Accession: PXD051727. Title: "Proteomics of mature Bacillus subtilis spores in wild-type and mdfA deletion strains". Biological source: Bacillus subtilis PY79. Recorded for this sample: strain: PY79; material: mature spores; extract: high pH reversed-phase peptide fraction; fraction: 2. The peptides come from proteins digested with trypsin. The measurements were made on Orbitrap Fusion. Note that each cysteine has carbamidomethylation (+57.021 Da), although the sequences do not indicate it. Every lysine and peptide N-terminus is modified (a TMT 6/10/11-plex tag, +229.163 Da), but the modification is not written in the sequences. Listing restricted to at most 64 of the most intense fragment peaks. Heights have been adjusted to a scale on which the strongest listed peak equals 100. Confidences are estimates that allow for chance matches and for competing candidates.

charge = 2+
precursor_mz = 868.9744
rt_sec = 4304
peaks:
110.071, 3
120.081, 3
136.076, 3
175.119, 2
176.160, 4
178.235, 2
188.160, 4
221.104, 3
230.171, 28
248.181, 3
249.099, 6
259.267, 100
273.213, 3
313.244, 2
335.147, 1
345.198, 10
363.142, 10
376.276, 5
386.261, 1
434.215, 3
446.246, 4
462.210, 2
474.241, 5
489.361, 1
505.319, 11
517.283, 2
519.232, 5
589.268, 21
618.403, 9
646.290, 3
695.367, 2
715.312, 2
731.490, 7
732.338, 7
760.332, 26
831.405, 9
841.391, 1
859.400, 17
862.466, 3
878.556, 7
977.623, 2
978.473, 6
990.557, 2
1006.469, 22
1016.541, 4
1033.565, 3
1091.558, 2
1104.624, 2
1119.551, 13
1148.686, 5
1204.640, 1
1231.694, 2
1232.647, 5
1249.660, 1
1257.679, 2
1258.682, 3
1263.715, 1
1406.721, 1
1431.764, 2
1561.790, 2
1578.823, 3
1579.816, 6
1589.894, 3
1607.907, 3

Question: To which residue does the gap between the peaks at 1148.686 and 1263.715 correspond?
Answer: Delta = 115.029; match: aspartate (D) (residue mass 115.027).

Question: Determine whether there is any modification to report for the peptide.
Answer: The answer is no.

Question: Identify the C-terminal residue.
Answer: Glutamate, E.

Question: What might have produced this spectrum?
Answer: {"DEDGNVFLLKE": "99%"}

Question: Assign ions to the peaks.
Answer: 120.081: F immonium | 230.171: cleaved tag | 345.198: b1 | 446.246: a2 | 474.241: b2 | 505.319: y2 | 589.268: b3 | 618.403: y3 | 646.290: b4 | 731.490: y4 | 732.338: a5 | 760.332: b5 | 831.405: a6 | 841.391: b6-H2O | 859.400: b6 | 878.556: y5 | 977.623: y6 | 978.473: a7 | 1006.469: b7 | 1091.558: a8 | 1119.551: b8 | 1148.686: y8 | 1204.640: a9 | 1232.647: b9 | 1263.715: y9 | 1589.894: b10